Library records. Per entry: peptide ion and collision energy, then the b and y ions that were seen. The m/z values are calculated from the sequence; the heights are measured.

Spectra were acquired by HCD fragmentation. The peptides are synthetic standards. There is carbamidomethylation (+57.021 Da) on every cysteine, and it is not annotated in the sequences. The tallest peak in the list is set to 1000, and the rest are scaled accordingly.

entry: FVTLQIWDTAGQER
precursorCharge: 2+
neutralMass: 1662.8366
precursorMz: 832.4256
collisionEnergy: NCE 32
mzs: [175.1190, 247.1441, 304.1616, 348.1918, 432.2201, 461.2758, 489.2416, 560.2787, 589.3344, 661.3264, 702.4185, 776.3533, 888.4978, 962.4326, 1075.5167, 1203.5753, 1316.6593, 1417.7070]
intensities: [110, 290, 80, 300, 30, 60, 150, 120, 80, 450, 30, 350, 20, 1000, 600, 360, 130, 180]
assignment: ["y1", "b2", "y2", "b3", "y3", "b4", "y4", "y5", "b5", "y6", "b6", "y7", "b7", "y8", "y9", "y10", "y11", "y12"]

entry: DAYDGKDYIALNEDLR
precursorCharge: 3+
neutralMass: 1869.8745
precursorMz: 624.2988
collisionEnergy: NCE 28
mzs: [175.1190, 187.0713, 288.2030, 323.6614, 350.1347, 380.2034, 403.2299, 415.7220, 464.6878, 465.1616, 521.2298, 532.2725, 556.7484, 613.2904, 646.3155, 650.2780, 675.3566, 703.8674, 759.3995, 761.3808, 765.3050, 830.4366, 842.9125, 928.3683, 943.5208, 1041.4524, 1106.5841, 1112.4895, 1221.6110, 1225.5735]
intensities: [60, 160, 340, 40, 40, 100, 110, 40, 30, 30, 50, 220, 70, 10, 1000, 40, 10, 70, 490, 170, 100, 630, 250, 540, 50, 190, 20, 260, 30, 20]
assignment: ["y1", "b2", "y2", "y5(2+)", "b3", "y6(2+)", "y3", "y7(2+)", "b8(2+)", "b4", "b9(2+)", "y4", "b10(2+)", "b11(2+)", "y5", "b6", "y11(2+)", "y12(2+)", "y6", "y13(2+)", "b7", "y7", "y14(2+)", "b8", "y8", "b9", "y9", "b10", "y10", "b11"]

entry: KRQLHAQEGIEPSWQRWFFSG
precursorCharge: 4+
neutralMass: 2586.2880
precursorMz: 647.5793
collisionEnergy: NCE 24
mzs: [163.0713, 310.1397, 430.9019, 431.7539, 496.2752, 524.7859, 554.2900, 557.2668, 581.3280, 645.8493, 649.0099, 711.0363, 737.8917, 760.0591, 799.3886, 809.0819, 838.0926, 927.4471, 1139.5851]
intensities: [535, 140, 47, 23, 70, 70, 47, 23, 279, 698, 163, 349, 233, 1000, 93, 628, 47, 70, 47]
assignment: ["y2", "y3", "b11(3+)", "b7(2+)", "b8(2+)", "b9(2+)", "b14(3+)", "y8(2+)", "b10(2+)", "b11(2+)", "b16(3+)", "b17(3+)", "b13(2+)", "b18(3+)", "y6", "b19(3+)", "b20(3+)", "y7", "b18(2+)"]

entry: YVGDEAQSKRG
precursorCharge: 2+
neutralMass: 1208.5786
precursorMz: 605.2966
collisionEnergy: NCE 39
mzs: [232.1404, 263.1390, 320.1605, 323.6852, 360.2354, 388.2065, 445.7200, 447.2674, 474.2307, 523.7649, 575.3260, 646.3631, 775.4057, 890.4326, 947.4541, 1046.5225]
intensities: [40, 100, 20, 20, 40, 40, 30, 120, 130, 80, 120, 230, 260, 90, 1000, 100]
assignment: ["y2", "b2", "b3", "y6(2+)", "y3", "y7(2+)", "y8(2+)", "y4", "y9(2+)", "y10(2+)", "y5", "y6", "y7", "y8", "y9", "y10"]

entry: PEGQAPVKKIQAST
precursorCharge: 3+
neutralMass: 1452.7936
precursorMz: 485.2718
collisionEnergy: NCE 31
mzs: [120.0655, 207.0975, 227.1026, 284.1241, 388.2372, 406.1932, 412.1827, 468.2691, 483.2198, 486.2979, 521.8164, 524.8111, 588.8404, 614.3564, 624.3589, 647.3723, 667.8750, 678.8777, 775.4672, 874.5356, 971.5884, 1042.6255]
intensities: [706, 353, 471, 206, 59, 29, 500, 147, 853, 177, 88, 88, 118, 676, 206, 88, 118, 1000, 206, 59, 177, 59]
assignment: ["y1", "y2", "b2", "b3", "y7(2+)", "y4", "b4", "b9(2+)", "b5", "y9(2+)", "y10(2+)", "b10(2+)", "b11(2+)", "y12(2+)", "b12(2+)", "y6", "b13(2+)", "y13(2+)", "y7", "y8", "y9", "y10"]

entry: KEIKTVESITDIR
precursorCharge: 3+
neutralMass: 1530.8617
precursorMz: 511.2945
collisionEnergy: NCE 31
mzs: [175.1190, 252.6425, 258.1448, 288.2030, 309.1845, 350.2236, 371.2289, 403.2299, 414.7449, 458.2609, 499.3239, 504.2776, 514.8030, 565.3268, 581.3273, 600.3715, 617.3617, 622.8403, 637.8694, 699.4399, 702.3907, 704.3937, 828.4825, 833.4363, 915.5146, 932.5048, 1033.5524]
intensities: [80, 20, 20, 1000, 20, 20, 90, 100, 20, 60, 40, 450, 20, 20, 50, 20, 120, 110, 40, 30, 60, 300, 30, 150, 60, 30, 40]
assignment: ["y1", "y4(2+)", "b2", "y2", "y5(2+)", "b6(2+)", "b3", "y3", "b7(2+)", "b8(2+)", "b4", "y4", "b9(2+)", "b10(2+)", "y10(2+)", "b5", "y5", "b11(2+)", "y11(2+)", "b6", "y12(2+)", "y6", "b7", "y7", "b8", "y8", "y9"]

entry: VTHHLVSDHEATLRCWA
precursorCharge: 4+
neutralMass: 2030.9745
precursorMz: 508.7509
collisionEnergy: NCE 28
mzs: [201.1234, 238.1242, 294.6663, 338.1823, 342.8420, 344.2005, 385.8562, 387.7165, 409.5353, 443.2178, 475.2412, 513.7594, 532.9462, 565.6071, 572.2719, 578.2807, 588.3253, 592.2661, 611.2934, 644.9760, 648.3162, 673.3013, 705.3501, 722.8355, 779.3776, 806.3978, 847.9070, 877.4349, 1006.4775]
intensities: [150, 30, 60, 50, 40, 60, 250, 50, 170, 40, 260, 140, 60, 110, 140, 130, 110, 90, 570, 1000, 170, 160, 160, 200, 110, 260, 200, 240, 60]
assignment: ["b2", "b4(2+)", "b5(2+)", "b3", "b9(3+)", "b6(2+)", "b10(3+)", "b7(2+)", "b11(3+)", "b12(3+)", "b4", "b9(2+)", "b14(3+)", "y14(3+)", "y9(2+)", "b10(2+)", "b5", "y4", "y15(3+)", "y16(3+)", "b16(3+)", "y11(2+)", "y5", "y12(2+)", "y13(2+)", "y6", "y14(2+)", "y7", "y8"]

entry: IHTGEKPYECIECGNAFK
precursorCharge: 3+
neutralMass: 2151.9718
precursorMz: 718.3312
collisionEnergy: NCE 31
mzs: [147.1128, 240.1343, 251.1503, 294.1812, 352.1979, 365.2183, 536.2827, 538.2620, 608.2768, 664.8188, 666.3569, 696.3134, 729.3401, 744.3183, 808.3658, 809.3554, 825.3560, 894.8876, 901.3978, 938.4400, 951.9217, 1020.4511, 1098.4707, 1227.5133, 1487.6294]
intensities: [240, 150, 1000, 170, 110, 80, 120, 40, 90, 40, 30, 250, 50, 120, 130, 40, 370, 60, 220, 230, 630, 60, 240, 130, 420]
assignment: ["y1", "y4(2+)", "b2", "y2", "b3", "y3", "y5", "b5", "b10(2+)", "b11(2+)", "b6", "y6", "b12(2+)", "y12(2+)", "y13(2+)", "b13(2+)", "y7", "b15(2+)", "y15(2+)", "y8", "y16(2+)", "y17(2+)", "y9", "y10", "y12"]

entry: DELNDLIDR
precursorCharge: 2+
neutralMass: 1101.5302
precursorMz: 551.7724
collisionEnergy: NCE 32
mzs: [175.1190, 245.0768, 290.1459, 358.1609, 403.2299, 429.7376, 516.3140, 587.2308, 631.3409, 745.3839, 858.4680]
intensities: [260, 910, 190, 70, 300, 40, 380, 30, 440, 1000, 700]
assignment: ["y1", "b2", "y2", "b3", "y3", "y7(2+)", "y4", "b5", "y5", "y6", "y7"]

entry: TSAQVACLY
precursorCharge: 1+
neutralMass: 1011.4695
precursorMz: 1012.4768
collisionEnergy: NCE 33
mzs: [189.0870, 260.1241, 295.1652, 388.1827, 455.1959, 487.2511, 558.2882, 718.3188, 831.4029]
intensities: [250, 140, 110, 1000, 120, 490, 240, 130, 60]
assignment: ["b2", "b3", "y2", "b4", "y3", "b5", "b6", "b7", "b8"]

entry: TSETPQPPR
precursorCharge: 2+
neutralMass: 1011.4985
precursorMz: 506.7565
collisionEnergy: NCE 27
mzs: [175.1190, 189.0870, 272.1717, 297.6715, 318.1296, 348.1954, 369.2245, 412.7167, 419.1772, 456.2327, 497.2831, 594.3358, 644.2886, 695.3835, 824.4261, 911.4581]
intensities: [20, 240, 20, 230, 140, 70, 340, 20, 190, 20, 50, 1000, 40, 340, 360, 50]
assignment: ["y1", "b2", "y2", "y5(2+)", "b3", "y6(2+)", "y3", "y7(2+)", "b4", "y8(2+)", "y4", "y5", "b6", "y6", "y7", "y8"]

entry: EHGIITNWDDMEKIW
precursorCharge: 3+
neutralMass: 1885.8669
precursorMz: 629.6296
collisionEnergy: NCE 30
mzs: [205.0972, 267.1088, 318.1812, 324.1302, 353.6833, 437.2143, 446.2762, 550.2984, 561.7499, 575.3188, 591.2647, 651.3461, 706.3593, 765.3890, 821.3862, 936.4131, 951.4683, 1122.4924, 1181.5222, 1441.6052]
intensities: [1000, 250, 190, 200, 30, 340, 170, 380, 20, 200, 30, 170, 120, 430, 220, 200, 40, 20, 40, 50]
assignment: ["y1", "b2", "y2", "b3", "y5(2+)", "b4", "y3", "b5", "y8(2+)", "y4", "b10(2+)", "b6", "y5", "b7", "y6", "y7", "b8", "y8", "b10", "b12"]

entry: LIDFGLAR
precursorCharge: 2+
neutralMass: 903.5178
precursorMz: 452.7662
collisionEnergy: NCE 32
mzs: [175.1190, 227.1754, 246.1561, 342.2024, 359.2401, 416.2616, 546.2922, 563.3300, 678.3569, 791.4410]
intensities: [100, 100, 30, 60, 20, 130, 10, 420, 1000, 150]
assignment: ["y1", "b2", "y2", "b3", "y3", "y4", "b5", "y5", "y6", "y7"]

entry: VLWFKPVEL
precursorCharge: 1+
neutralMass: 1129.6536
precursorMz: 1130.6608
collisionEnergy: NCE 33
mzs: [213.1598, 261.1445, 399.2391, 457.2657, 546.3075, 585.3607, 732.4291, 771.4552, 999.5662]
intensities: [340, 70, 1000, 300, 210, 300, 40, 120, 40]
assignment: ["b2", "y2", "b3", "y4", "b4", "y5", "y6", "b6", "b8"]